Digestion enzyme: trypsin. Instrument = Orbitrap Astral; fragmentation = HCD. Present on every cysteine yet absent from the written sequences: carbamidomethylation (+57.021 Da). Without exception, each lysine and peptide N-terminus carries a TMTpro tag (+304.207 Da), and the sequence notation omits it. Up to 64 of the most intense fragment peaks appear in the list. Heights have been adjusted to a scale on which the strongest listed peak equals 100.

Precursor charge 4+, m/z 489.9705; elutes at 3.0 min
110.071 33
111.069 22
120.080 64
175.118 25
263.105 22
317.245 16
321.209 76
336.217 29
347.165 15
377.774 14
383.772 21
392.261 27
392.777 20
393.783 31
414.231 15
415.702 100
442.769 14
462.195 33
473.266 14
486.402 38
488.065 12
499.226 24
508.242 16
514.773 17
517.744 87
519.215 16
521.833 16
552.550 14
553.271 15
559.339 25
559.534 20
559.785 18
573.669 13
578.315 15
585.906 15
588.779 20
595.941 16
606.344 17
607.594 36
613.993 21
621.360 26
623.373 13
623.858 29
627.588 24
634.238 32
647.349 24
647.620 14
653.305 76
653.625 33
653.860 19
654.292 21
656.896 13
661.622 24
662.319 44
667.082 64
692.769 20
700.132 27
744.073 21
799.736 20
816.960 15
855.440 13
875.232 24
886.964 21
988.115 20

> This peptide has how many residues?
Number of residues: 16.

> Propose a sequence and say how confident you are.
SGEHDFGAAFDGDGDR 99%

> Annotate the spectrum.
immonium H: 110.071
immonium F: 120.080
y1: 175.118
y3: 347.165
b5^2: 415.702
y4: 462.195
b7^2: 517.744
y5: 519.215
b8^2: 553.271
b3: 578.315
b9^2: 588.779
y6: 634.238
b10-H2O^2: 653.305
b10^2: 662.319